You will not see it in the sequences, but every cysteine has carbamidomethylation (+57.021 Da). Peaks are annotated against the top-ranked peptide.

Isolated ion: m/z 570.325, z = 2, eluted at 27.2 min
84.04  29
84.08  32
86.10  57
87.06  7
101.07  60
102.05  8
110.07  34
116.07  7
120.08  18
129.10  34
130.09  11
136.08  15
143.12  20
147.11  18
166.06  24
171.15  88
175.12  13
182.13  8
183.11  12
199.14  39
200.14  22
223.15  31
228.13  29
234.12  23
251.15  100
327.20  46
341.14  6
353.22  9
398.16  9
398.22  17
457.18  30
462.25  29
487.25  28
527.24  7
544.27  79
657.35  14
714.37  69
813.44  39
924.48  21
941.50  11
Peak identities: 147.11 y1 +K, 487.25 y4 +PNE, 544.27 y5 +G, 657.35 y6 +I, 714.37 y7 +G, 813.44 y8 +V, 941.50 y9 +Q, 199.14 b2 +VV, 327.20 b3 +Q, 129.10 y1-H2O, 130.09 y1-NH3, 527.24 y5-NH3, 398.22 y8-H2O++, 924.48 y9-NH3, 462.25 y9-H2O++, 171.15 a2, 200.14 VQ-CO internal, 228.13 VQ internal, 341.14 PNE internal, 398.16 GPNE internal, 84.04 imm. E-H2O, 84.08 imm. K-NH3, 86.10 imm. L/I, 87.06 imm. N, 101.07 imm. Q, 102.05 imm. E
Peptide matches:
1. VVQVGIGPNEK	0.99
Calculated monoisotopic mass: 1138.6346 Da | Intensity explained: 70% | Bonds covered: 7 of 10 | Protein: formate--tetrahydrofolate ligase (FTHFS, B7G9X0) | Protein's organism: Phaeodactylum tricornutum | Residues whose order the peaks leave open: P8-E10

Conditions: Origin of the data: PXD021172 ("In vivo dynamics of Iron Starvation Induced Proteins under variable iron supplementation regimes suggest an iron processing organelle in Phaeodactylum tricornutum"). organism=Phaeodactylum tricornutum. The sample: material: cells. The proteins underwent trypsin digestion. Spectrometer: Q Exactive Plus.